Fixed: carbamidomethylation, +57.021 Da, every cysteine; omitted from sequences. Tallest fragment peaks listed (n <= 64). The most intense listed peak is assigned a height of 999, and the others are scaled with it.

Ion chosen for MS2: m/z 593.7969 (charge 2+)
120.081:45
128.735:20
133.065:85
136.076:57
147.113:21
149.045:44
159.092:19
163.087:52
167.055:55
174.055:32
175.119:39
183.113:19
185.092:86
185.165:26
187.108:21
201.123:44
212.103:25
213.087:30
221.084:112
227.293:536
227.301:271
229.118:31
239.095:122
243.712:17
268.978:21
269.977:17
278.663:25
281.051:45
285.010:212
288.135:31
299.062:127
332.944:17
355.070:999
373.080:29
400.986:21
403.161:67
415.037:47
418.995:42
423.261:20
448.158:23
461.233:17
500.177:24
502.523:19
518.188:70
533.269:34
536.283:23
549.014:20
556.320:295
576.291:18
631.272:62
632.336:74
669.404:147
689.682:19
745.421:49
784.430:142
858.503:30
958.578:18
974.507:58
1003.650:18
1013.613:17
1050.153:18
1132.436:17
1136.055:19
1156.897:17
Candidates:
  DPW(+3.99)DLPVGQR, 90%
Mods: oxidation to kynurenine on W3; Chemical formula: C52H79N15O17; Precursor mass error: +1.2 ppm; Share of listed intensity explained: 23%; Backbone bonds with an ion: 6 of 9; Protein match: Carbohydrate sulfotransferase 14 (CHST14, Q8NCH0); Neutral mass: 1185.579 Da; Residues the ladder does not order: P6-Q9
Marked peaks: 159.09 is W immonium; 175.12 is y1+; 185.09 is a2+; 213.09 is b2+; 278.66 is y5++; 403.16 is b3+; 500.18 is b4-H2O+; 518.19 is b4+; 536.28 is y9++; 556.32 is y5+; 631.27 is b5+; 669.40 is y6+; 784.43 is y7+; 974.51 is y8+

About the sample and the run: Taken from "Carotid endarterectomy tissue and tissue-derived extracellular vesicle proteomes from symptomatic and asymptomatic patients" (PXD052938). The origin of the sample is Homo sapiens. For digestion, trypsin was used. Spectra were acquired by HCD fragmentation; the instrument was Orbitrap Exploris 480.